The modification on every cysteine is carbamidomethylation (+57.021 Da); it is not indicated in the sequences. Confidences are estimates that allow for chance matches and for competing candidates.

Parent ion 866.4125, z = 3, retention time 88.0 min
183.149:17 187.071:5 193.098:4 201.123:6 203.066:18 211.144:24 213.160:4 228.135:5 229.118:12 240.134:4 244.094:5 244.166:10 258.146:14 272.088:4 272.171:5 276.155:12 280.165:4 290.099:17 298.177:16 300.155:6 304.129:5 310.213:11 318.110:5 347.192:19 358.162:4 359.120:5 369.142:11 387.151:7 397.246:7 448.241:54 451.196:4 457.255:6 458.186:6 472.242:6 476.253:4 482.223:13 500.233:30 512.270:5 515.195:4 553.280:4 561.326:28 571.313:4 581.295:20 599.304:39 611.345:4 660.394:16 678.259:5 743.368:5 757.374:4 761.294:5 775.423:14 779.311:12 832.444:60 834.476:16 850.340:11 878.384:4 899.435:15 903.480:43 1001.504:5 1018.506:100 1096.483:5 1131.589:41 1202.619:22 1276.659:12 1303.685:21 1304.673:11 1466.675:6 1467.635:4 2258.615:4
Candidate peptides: {"SDSPLVGTGMEGYTAIDAGDVITAEK": 0.50, "SDSPLVGTGMEGYTAIDAGDVLTAEK": 0.50}
Neutral mass: 2596.216 Da
Assigned peaks, assuming the first:
* 276.16 = y2 +EK
* 347.19 = y3 +A
* 448.24 = y4 +T
* 561.33 = y5 +I
* 660.39 = y6 +V
* 775.42 = y7 +D
* 832.44 = y8 +G
* 903.48 = y9 +A
* 1018.51 = y10 +D
* 1131.59 = y11 +I
* 1202.62 = y12 +A
* 1303.69 = y13 +T
* 203.07 = b2 +SD
* 290.10 = b3 +S
* 387.15 = b4 +P
* 500.23 = b5 +L
* 599.30 = b6 +V
* 757.37 = b8 +GT
* 258.15 = y2-H2O
* 272.09 = b3-H2O
* 369.14 = b4-H2O
* 482.22 = b5-H2O
* 581.30 = b6-H2O
* 472.24 = a5
* 571.31 = a6
* 183.15 = int PL-CO
* 187.07 = int EG
* 201.12 = int ID-CO
* 211.14 = int PL
* 213.16 = int LV
* 229.12 = int ID
* 244.09 = int DAG
* 280.17 = int SPL-H2O
* 298.18 = int SPL
* 300.16 = int AID
* 310.21 = int PLV
* 318.11 = int GME
* 359.12 = int DAGD
* 397.25 = int SPLV

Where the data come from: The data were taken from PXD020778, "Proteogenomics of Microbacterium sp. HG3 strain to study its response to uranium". The biological material was derived from Microbacterium sp. Sample conditions: strain: HG3. Protease used: trypsin. MS/MS acquired on Q Exactive HF.